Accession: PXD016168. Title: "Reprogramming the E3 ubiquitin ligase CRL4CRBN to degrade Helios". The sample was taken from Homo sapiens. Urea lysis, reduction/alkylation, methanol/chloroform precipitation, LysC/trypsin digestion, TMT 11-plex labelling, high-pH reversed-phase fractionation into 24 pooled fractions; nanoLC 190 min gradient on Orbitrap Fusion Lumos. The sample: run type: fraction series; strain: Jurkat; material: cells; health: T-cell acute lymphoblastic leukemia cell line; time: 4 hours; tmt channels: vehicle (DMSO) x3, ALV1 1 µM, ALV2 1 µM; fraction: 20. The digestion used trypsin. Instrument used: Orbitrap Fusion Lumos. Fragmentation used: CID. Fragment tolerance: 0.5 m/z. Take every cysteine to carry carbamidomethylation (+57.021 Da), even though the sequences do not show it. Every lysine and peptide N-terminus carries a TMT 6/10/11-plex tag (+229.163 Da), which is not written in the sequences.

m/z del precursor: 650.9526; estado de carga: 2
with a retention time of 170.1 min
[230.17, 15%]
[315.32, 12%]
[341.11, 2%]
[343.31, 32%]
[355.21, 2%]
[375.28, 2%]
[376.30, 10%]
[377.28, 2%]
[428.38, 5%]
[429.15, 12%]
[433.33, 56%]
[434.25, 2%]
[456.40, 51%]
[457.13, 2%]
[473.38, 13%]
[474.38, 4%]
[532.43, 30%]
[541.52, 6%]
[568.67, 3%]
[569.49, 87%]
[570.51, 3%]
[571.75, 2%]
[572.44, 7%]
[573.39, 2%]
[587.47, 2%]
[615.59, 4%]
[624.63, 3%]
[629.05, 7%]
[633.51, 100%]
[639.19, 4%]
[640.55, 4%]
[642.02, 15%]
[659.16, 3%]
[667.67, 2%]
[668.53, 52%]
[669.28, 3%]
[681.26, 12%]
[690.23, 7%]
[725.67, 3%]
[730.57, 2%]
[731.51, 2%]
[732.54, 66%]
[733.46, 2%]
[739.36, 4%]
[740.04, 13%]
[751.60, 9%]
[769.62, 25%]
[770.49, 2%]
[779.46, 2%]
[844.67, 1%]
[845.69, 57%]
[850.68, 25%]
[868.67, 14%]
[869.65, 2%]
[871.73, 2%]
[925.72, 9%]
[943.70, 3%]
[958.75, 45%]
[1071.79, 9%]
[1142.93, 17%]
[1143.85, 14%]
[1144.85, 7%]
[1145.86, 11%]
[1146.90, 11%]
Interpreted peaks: 633.51 y(4); 569.49 b(3); 732.54 y(5); 845.69 y(6); 433.33 y(2); 668.53 b(4); 456.40 b(2); 958.75 y(7); 343.31 b(1); 532.43 y(3); 850.68 b(6)-H2O; 769.62 b(5); 642.02 p-H2O(2+); 868.67 b(6); 315.32 a(1); 376.30 y(1); 925.72 b(7); 751.60 b(5)-H2O; 541.52 a(3); 428.38 a(2); 615.59 y(4)-H2O; 640.55 a(4); 570.51 b(3) iso1; 434.25 y(2) iso1; 377.28 y(1) iso1; 869.65 b(6) iso1; 770.49 b(5) iso1; 733.46 y(5) iso1
Sequence: LLLVTVGK
Posterior probability: 99%
Modified residues: only the fixed ones
Molecular formula: C56[13C]8H115N11[15N]2O14
Mass error: +0.8 ppm
Explained intensity: 78%
Backbone bonds with an ion: 7 of 7
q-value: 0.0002
Organism: Homo sapiens
Observed mass: 1299.891 Da